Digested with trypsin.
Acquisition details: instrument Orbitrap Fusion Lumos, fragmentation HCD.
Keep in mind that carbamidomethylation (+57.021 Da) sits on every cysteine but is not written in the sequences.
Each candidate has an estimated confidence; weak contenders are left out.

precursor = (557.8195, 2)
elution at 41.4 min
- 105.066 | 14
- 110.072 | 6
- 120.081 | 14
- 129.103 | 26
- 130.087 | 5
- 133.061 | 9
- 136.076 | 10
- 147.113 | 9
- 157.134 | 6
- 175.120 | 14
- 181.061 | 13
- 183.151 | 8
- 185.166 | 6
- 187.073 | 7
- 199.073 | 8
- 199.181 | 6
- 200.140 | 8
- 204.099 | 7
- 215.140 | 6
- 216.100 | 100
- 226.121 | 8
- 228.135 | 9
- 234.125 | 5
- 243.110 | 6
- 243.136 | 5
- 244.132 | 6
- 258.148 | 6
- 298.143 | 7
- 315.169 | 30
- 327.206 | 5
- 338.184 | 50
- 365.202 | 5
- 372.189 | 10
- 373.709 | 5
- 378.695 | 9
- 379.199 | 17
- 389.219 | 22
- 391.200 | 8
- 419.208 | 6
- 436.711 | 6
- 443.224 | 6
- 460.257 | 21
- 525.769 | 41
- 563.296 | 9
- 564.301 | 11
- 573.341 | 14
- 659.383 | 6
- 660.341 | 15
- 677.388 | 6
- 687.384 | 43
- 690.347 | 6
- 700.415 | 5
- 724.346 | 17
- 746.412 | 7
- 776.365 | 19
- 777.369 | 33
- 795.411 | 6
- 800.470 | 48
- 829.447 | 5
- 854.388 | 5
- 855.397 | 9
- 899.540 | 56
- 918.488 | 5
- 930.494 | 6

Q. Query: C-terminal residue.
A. Residue: lysine (K).

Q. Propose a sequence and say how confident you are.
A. SQVINLANQK (confidence 99%)

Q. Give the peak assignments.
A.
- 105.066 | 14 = ?
- 110.072 | 6 = ?
- 120.081 | 14 = ?
- 129.103 | 26 = y1-H2O
- 130.087 | 5 = y1-NH3
- 133.061 | 9 = ?
- 136.076 | 10 = ?
- 147.113 | 9 = y1
- 157.134 | 6 = ?
- 175.120 | 14 = ?
- 181.061 | 13 = ?
- 183.151 | 8 = ?
- 185.166 | 6 = ?
- 187.073 | 7 = ?
- 199.073 | 8 = b2-NH3
- 199.181 | 6 = ?
- 200.140 | 8 = internal QV-CO
- 204.099 | 7 = ?
- 215.140 | 6 = ?
- 216.100 | 100 = b2
- 226.121 | 8 = ?
- 228.135 | 9 = internal QV
- 234.125 | 5 = ?
- 243.110 | 6 = internal NQ
- 243.136 | 5 = ?
- 244.132 | 6 = ?
- 258.148 | 6 = y2-NH3
- 298.143 | 7 = b3-NH3
- 315.169 | 30 = b3
- 327.206 | 5 = internal VIN
- 338.184 | 50 = ?
- 365.202 | 5 = ?
- 372.189 | 10 = y3-NH3
- 373.709 | 5 = ?
- 378.695 | 9 = ?
- 379.199 | 17 = ?
- 389.219 | 22 = y3
- 391.200 | 8 = ?
- 419.208 | 6 = ?
- 436.711 | 6 = ?
- 443.224 | 6 = ?
- 460.257 | 21 = y4
- 525.769 | 41 = ?
- 563.296 | 9 = ?
- 564.301 | 11 = ?
- 573.341 | 14 = y5
- 659.383 | 6 = ?
- 660.341 | 15 = ?
- 677.388 | 6 = ?
- 687.384 | 43 = y6
- 690.347 | 6 = ?
- 700.415 | 5 = ?
- 724.346 | 17 = ?
- 746.412 | 7 = ?
- 776.365 | 19 = ?
- 777.369 | 33 = ?
- 795.411 | 6 = ?
- 800.470 | 48 = y7
- 829.447 | 5 = ?
- 854.388 | 5 = ?
- 855.397 | 9 = ?
- 899.540 | 56 = y8
- 918.488 | 5 = ?
- 930.494 | 6 = ?

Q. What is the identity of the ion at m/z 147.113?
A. m/z 147.113, ion y1, the last residue (K), charge 1+.